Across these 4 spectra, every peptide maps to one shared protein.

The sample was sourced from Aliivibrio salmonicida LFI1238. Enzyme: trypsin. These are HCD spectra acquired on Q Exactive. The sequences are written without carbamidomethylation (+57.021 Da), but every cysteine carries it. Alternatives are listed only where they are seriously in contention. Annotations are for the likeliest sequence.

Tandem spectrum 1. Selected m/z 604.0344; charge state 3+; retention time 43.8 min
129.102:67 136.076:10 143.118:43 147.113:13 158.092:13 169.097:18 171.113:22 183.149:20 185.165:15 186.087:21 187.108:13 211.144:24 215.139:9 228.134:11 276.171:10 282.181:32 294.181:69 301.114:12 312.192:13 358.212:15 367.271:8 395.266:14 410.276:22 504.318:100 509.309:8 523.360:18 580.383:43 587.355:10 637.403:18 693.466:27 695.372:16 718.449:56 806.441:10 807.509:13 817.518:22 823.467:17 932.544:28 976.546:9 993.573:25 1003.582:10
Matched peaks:
147.113	y1+ +K
294.181	y2+ +F
504.318	y4+ +PI
718.449	y6+ +IT
817.518	y7+ +V
932.544	y8+ +D
1003.582	y9+ +A
171.113	b2+ +AV
580.383	b6+
693.466	b7+ +L
807.509	b8+ +N
993.573	b10+ +AD
129.102	y1-H2O+
276.171	y2-H2O+
587.355	y5-H2O+
282.181	b3-NH3+
976.546	b10-NH3+
143.118	a2+
158.092	internal NA-CO
169.097	internal PA
183.149	internal PI-CO
186.087	internal NA
211.144	internal PI
215.139	internal IT
228.134	internal LN
301.114	internal NAD
312.192	internal ITP
358.212	internal PIF
395.266	internal PALL
410.276	internal KPAL
509.309	internal PALLN
ID: AVKPALLNADVITPIFK
How sure: 99%

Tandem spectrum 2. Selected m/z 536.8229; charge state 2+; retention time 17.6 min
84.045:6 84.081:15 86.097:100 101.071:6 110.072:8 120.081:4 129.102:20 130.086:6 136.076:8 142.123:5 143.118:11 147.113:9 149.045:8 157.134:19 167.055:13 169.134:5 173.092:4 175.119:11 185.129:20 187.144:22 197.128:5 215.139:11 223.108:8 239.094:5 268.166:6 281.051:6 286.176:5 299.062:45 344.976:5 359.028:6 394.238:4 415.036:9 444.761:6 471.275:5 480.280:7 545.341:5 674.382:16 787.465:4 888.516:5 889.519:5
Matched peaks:
175.119	y1+ +R
545.341	y4+ +ELK
674.382	y5+ +E
787.465	y6+ +I
394.238	y6++
888.516	y7+ +T
444.761	y7++
480.280	y8++ +A
185.129	b2+ +IA
286.176	b3+ +T
471.275	y8-H2O++
268.166	b3-H2O+
157.134	a2+
173.092	internal AT
187.144	internal TI-CO
197.128	internal TI-H2O
215.139	internal TI
84.045	E-H2O immonium
84.081	K-NH3 immonium
86.097	L/I immonium
889.519	y7+ M+1
ID: IATIEELKR
How sure: 99%

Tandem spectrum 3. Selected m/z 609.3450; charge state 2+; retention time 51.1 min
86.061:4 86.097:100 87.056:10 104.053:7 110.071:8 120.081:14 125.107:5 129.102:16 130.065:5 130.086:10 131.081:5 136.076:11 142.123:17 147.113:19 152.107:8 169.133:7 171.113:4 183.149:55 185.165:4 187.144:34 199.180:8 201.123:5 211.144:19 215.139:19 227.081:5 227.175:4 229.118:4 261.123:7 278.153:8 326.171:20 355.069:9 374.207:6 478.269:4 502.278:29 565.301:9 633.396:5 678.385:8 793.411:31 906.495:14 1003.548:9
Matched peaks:
147.113	y1+ +K
278.153	y2+ +M
478.269	y4+ +SL
565.301	y5+ +S
678.385	y6+ +I
793.411	y7+ +D
906.495	y8+ +L
1003.548	y9+ +P
502.278	y9++
215.139	b2+ +LT
129.102	y1-H2O+
130.086	y1-NH3+
261.123	y2-NH3+
374.207	y3-NH3+
187.144	a2+
183.149	internal PL-CO
201.123	internal IS
211.144	internal PL
229.118	internal LD
326.171	internal PLD
86.097	L/I immonium
104.053	M immonium
ID: LTPLDISSLMK
How sure: 99%

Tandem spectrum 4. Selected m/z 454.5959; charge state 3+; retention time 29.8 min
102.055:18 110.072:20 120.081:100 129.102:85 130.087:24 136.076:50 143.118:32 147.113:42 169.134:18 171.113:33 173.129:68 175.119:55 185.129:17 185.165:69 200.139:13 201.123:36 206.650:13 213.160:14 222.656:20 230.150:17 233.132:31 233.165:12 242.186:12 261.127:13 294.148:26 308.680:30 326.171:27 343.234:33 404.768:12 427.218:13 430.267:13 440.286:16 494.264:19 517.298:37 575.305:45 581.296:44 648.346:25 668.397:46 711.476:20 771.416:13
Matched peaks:
147.113	y1+ +K
294.148	y2+ +M[+15.9949]
494.264	y4+ +SL
581.296	y5+ +S
242.186	b2+ +KL
343.234	b3+ +T
440.286	b4+ +P
668.397	b6+ +LD
129.102	y1-H2O+
130.087	y1-NH3+
230.150	y2-CH4SO+
430.267	y4-CH4SO+
517.298	y5-CH4SO+
326.171	internal PLD
427.218	internal TPLD
ID: KLTPLDISSLM[+15.9949]K
How sure: 99%

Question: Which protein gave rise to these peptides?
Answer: UPF0246 protein VSAL_I2547 (VSAL_I2547, B6EKX9).

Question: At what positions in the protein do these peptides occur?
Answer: KLTPLDISSLMK (40-51), LTPLDISSLMK (41-51), AVKPALLNADVITPIFK (178-194), IATIEELKR (224-232).

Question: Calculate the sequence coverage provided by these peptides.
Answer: Sequence coverage: 38/259 residues, 15%.